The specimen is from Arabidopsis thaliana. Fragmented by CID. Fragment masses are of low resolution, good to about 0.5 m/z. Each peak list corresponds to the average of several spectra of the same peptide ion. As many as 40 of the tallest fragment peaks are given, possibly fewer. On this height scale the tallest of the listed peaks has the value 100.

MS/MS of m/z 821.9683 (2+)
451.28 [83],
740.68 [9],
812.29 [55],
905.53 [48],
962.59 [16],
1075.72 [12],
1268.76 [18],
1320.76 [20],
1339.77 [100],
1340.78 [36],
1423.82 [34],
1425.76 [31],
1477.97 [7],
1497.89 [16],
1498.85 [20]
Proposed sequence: (+304.21)-AIDTAEGMVK(+304.21) (prob. 0.90)
Monoisotopic mass: 1641.9221 Da | Cleavages seen: 3 of 9
Peak identities: 451.28 (y1), 905.53 (b6), 962.59 (b7), 1075.72 (b8-H2O)